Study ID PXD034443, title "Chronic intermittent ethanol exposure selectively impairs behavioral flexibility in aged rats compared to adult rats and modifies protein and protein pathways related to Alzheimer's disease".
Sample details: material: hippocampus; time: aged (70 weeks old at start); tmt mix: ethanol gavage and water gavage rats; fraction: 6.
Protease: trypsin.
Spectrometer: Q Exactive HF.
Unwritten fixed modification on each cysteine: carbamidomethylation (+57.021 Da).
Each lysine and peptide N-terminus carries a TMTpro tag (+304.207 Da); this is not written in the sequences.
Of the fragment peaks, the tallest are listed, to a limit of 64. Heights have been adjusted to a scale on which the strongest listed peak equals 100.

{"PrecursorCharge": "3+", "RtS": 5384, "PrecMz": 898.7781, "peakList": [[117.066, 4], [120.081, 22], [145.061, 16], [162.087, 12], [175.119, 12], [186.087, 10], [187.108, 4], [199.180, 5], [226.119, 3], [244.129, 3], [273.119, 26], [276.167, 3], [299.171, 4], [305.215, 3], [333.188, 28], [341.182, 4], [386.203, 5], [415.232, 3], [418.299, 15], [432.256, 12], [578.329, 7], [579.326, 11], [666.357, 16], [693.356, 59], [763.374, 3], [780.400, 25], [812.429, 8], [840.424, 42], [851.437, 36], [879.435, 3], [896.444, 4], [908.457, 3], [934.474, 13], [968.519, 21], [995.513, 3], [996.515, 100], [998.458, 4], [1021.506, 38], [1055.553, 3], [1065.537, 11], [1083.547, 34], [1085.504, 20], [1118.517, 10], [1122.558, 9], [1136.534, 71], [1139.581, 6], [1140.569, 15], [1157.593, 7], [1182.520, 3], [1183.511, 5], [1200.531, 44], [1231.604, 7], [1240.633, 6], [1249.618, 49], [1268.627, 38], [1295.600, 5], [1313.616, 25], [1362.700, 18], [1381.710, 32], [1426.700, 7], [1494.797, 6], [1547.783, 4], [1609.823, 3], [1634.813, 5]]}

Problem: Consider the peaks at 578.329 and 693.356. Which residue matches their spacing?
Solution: Observed 115.027, residue mass 115.027, matched to aspartate (D).

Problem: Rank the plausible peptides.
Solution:
- LCDFGVSGQLIDSM(+15.99)ANSFVGTR	near certain

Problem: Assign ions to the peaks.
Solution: b6 (996.515) | y11-64 (1136.534) | b3 (693.356) | y12-64 (1249.618) | y11 (1200.531) | b4 (840.424) | b9 (1268.627) | y10-64 (1021.506) | y8 (851.437) | b7 (1083.547) | b10 (1381.710) | y3 (333.188) | int. SGQ (273.119) | y7 (780.400) | y12 (1313.616) | Imm-F (120.081) | a6 (968.519) | y10 (1085.504) | y13-64 (1362.700) | y6 (666.357) | int. SG (145.061) | b1 (418.299) | b8 (1140.569) | y9-64 (934.474) | y4 (432.256) | y1 (175.119) | y5 (579.326) | b7-18 (1065.537) | int. GQ (186.087) | b8-18 (1122.558) | a4 (812.429) | b2 (578.329) | y13 (1426.700) | a9 (1240.633) | b11 (1494.797) | int. SGQL (386.203) | y11-17 (1183.511) | y16-64 (1634.813) | y12-18 (1295.600) | int. SG-28 (117.066) | int. GQL (299.171) | y15-64 (1547.783) | int. VS (187.108) | y2 (276.167) | y11-18 (1182.520) | int. GVS-18 (226.119) | y4-17 (415.232) | y7-17 (763.374) | b12 (1609.823) | b5-18 (879.435) | int. GVS (244.129) | a7 (1055.553) | whole tag (305.215)

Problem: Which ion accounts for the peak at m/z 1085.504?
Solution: The peak at m/z 1085.504 is y10: the last 10 residues (SMANSFVGTR), charge 1+.

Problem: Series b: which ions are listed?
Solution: b1, b2, b3, b4, b6, b7, b8, b9, b10, b11 and b12.

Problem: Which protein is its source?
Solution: Dual specificity mitogen-activated protein kinase kinase 1 (Map2k1, Q01986), residues 206 to 227; the same sequence is also encoded elsewhere (other genes: 1).

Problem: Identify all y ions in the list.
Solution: y1, y2, y3, y4, y5, y6, y7, y8, y10, y11, y12 and y13.